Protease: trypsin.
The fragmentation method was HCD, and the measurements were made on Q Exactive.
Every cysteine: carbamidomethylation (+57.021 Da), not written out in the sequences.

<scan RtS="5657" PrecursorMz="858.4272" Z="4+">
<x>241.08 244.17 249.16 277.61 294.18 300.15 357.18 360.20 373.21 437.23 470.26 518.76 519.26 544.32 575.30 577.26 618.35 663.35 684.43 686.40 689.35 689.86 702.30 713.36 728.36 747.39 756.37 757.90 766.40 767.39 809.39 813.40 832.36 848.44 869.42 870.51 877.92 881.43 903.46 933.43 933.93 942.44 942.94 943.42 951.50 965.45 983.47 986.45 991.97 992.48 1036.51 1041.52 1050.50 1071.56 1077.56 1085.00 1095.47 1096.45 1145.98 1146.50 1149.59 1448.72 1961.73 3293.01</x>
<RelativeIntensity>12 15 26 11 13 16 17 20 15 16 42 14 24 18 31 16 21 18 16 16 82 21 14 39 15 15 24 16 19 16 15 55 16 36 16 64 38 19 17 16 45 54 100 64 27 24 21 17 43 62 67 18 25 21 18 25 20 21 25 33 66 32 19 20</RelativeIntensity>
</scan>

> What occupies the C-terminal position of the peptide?
It is arginine (R).

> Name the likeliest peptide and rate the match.
YLLDHAPPEILDAVEENGETCLHQAAALGQR
Certainty: 0.99

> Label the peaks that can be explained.
249.16 (a2+), 300.15 (internal LDA), 357.18 (b6++), 360.20 (y3+), 518.76 (b9++), 544.32 (y5+), 575.30 (b10++), 663.35 (y12++), 686.40 (y7+), 689.35 (b12++), 713.36 (b6+), 756.37 (y14++), 813.40 (y15++), 869.42 (y16-NH3++), 877.92 (y16++), 903.46 (b16++), 933.43 (y17-H2O++), 933.93 (y17-NH3++), 942.44 (y17++), 951.50 (y9+), 983.47 (y18-NH3++), 991.97 (y18++), 992.48 (y18++ iso1), 1036.51 (b9+), 1085.00 (y20++), 1149.59 (b10+), 1448.72 (b13+)